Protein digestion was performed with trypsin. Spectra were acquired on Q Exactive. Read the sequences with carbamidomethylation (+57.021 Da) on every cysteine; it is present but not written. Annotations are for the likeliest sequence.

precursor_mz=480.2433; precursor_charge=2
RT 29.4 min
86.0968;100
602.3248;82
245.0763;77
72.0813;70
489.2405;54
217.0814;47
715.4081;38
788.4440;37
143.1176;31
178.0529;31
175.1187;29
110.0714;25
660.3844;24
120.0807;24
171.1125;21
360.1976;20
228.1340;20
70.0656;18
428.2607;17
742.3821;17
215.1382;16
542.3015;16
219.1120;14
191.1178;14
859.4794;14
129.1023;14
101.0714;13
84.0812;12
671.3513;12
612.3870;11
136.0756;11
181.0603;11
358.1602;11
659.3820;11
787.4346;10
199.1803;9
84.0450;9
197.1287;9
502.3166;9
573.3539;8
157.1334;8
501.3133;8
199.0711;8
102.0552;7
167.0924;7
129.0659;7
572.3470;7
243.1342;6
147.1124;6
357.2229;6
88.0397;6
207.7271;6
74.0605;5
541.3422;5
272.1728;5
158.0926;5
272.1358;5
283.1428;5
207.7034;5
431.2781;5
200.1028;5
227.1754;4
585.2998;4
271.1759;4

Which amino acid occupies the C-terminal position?
Arginine, symbol R.

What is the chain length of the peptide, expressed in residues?
It contains 8 residues.

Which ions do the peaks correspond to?
m/z 175.12: y(1) +R
m/z 360.20: y(3) +AN
m/z 489.24: y(4) +E
m/z 602.32: y(5) +L
m/z 715.41: y(6) +I
m/z 245.08: b(2) +DE
m/z 358.16: b(3) +I
m/z 158.09: y(1)-NH3
m/z 272.14: y(2)-NH3
m/z 585.30: y(5)-NH3
m/z 88.04: a(1)
m/z 217.08: a(2)
m/z 199.18: IL-CO internal
m/z 215.14: EI-CO internal
m/z 227.18: IL internal
m/z 243.13: EI internal
m/z 84.05: imm. E-H2O
m/z 86.10: imm. L/I
m/z 102.06: imm. E

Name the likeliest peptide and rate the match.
{"DEILEANR": 0.99}
Likely co-fragmented peptide: VAGASAAAALR (2+), giving b(2) 171.11, b(3) 228.13, y(5) 501.31, y(6) 572.35, y(7) 659.38